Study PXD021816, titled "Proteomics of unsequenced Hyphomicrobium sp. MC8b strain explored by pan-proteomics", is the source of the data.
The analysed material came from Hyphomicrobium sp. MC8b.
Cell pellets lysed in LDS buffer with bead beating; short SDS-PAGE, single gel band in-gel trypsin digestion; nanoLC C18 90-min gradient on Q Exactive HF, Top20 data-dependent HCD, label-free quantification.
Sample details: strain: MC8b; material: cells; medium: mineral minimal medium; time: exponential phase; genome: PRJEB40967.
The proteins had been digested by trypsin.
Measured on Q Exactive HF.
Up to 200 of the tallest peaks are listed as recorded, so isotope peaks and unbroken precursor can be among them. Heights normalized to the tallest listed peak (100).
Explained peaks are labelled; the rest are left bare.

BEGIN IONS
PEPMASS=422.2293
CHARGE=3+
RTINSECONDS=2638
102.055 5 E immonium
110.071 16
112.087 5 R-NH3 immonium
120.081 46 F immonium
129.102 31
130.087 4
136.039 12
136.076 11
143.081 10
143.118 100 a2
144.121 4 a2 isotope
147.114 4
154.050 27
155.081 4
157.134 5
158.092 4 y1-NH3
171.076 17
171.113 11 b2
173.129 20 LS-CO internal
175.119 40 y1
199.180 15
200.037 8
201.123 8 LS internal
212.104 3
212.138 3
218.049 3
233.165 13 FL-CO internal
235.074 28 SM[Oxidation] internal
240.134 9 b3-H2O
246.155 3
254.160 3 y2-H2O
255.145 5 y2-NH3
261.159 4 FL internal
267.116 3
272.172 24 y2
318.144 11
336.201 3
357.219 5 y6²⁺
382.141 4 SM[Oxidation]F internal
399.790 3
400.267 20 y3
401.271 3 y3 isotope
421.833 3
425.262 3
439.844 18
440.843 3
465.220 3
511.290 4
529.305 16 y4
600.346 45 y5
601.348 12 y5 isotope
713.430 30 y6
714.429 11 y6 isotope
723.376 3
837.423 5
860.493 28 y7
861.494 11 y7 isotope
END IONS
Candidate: GLSM[Oxidation]FLAEKPR
P(correct): 50%
Could also be: GLSM[Oxidation]FIAEKPR (50%)